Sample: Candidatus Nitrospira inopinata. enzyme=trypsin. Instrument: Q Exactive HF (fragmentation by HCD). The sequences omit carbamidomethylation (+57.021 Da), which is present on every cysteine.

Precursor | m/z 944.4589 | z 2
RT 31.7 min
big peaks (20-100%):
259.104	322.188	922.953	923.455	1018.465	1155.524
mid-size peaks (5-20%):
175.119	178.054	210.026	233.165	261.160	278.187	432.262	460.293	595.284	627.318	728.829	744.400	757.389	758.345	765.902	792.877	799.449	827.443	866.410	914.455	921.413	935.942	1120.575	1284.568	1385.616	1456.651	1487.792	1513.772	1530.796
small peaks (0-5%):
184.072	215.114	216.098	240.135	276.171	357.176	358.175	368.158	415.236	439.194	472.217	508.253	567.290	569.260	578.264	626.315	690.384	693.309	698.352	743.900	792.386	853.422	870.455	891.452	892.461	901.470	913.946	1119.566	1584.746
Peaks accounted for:
y1 +R: 175.119
y2 +F: 322.188
y4 +GE: 508.253
y5 +S: 595.284
y6 +Y: 758.345
y7 +Y: 921.413
y8 +P: 1018.465
y9 +H: 1155.524
y9^2: 578.264
y10 +E: 1284.568
y11 +T: 1385.616
y11^2: 693.309
y12 +A: 1456.651
y12^2: 728.829
y13 +K: 1584.746
y13^2: 792.877
y14^2 +F: 866.410
b3 +[+43.0058]-IFK: 432.262
b7: 870.455
y9-H2O^2: 569.260
b3-NH3: 415.236
b7-NH3: 853.422
a2: 276.171
prec-NH3^2: 935.942
TEH internal: 368.158
ATEH internal: 439.194
Ranked matches:
- [+43.0058]-IFKATEHPYYSGEFR (prob. 80%)
Precursor neutral mass: 1886.903 Da